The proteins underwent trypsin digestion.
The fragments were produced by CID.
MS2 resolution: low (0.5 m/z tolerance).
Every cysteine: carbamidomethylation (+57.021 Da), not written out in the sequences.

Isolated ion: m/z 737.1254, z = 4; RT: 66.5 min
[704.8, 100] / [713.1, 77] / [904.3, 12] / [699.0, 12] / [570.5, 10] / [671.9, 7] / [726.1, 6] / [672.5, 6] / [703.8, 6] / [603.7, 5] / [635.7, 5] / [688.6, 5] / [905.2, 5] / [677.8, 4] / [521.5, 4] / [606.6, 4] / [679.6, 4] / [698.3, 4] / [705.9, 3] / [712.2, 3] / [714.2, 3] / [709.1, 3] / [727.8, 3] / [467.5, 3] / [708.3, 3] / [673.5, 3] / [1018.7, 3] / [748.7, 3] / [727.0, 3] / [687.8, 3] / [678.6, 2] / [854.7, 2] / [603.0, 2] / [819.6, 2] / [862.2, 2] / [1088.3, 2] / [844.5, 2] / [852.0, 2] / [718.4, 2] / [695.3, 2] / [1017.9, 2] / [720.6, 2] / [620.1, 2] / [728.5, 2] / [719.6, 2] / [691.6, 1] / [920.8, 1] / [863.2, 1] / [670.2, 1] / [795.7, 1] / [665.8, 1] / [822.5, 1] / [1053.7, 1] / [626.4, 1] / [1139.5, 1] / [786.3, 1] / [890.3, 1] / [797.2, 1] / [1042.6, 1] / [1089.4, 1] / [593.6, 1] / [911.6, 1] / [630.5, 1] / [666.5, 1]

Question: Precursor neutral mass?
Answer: With 1.00728 as the proton mass, (m/z − 1.00728) × 4 = 2944.472 Da.

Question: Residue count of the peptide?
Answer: Length: 27 residues.

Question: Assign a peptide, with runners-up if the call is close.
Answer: AALHVVSKPVQEVHPDVPMAS(+79.97)PNVSTR [strong] or AALHVVSKPVQEVHPDVPMASPNVS(+79.97)TR [very weak]
The doubt is over which residue is modified.

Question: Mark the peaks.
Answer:
748.7	b(14)^2
854.7	b(16)^2
904.3	b(17)^2
713.1	prec-H3PO4^4

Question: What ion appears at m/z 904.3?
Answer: The signal at m/z 904.3 is annotated b(17)^2: the first 17 residues (AALHVVSKPVQEVHPDV), charge 2+.

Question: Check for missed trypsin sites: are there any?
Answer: Missed sites: 0.

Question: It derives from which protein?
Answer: PGC-1 and ERR-induced regulator in muscle protein 1 (Perm1, Q149B8), residues 269 to 295.